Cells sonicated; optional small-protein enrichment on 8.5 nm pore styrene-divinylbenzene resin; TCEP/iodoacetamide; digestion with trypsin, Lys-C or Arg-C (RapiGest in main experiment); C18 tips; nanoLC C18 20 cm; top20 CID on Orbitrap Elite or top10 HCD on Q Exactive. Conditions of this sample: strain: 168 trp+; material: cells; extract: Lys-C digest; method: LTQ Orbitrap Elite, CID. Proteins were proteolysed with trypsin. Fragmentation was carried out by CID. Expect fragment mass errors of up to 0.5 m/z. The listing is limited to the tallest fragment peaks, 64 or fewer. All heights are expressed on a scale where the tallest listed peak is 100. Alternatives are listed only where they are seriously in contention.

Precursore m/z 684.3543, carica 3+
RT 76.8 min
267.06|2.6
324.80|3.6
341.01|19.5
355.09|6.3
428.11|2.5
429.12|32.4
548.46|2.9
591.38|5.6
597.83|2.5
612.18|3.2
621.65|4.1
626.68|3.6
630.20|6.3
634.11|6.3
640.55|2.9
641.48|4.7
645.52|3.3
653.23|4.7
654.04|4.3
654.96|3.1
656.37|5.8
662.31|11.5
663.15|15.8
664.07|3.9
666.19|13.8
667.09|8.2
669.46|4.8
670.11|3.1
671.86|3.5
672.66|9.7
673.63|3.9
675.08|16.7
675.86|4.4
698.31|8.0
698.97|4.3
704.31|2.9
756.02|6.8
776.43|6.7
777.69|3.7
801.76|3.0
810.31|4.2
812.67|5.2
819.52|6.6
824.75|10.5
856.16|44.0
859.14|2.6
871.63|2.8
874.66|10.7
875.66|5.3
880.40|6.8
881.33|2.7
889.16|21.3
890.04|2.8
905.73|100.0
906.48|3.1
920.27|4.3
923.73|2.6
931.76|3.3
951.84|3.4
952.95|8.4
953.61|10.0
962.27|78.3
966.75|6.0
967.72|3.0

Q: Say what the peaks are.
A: 698.31 = y11^2; 756.02 = y12^2 +D; 856.16 = y14^2 +SL; 905.73 = y15^2 +V; 962.27 = y16^2 +L; 341.01 = b3 +KLV; 656.37 = b6 +SLD; 824.75 = b14^2; 889.16 = b15^2 +E; 952.95 = b16^2 or y16-H2O^2

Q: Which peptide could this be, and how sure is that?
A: {"KLVSLDEYVSRMPEEQK": 0.99}

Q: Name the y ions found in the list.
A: y11, y12, y14, y15 and y16.

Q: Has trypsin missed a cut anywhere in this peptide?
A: 2; cleavage was missed after K1 and R11.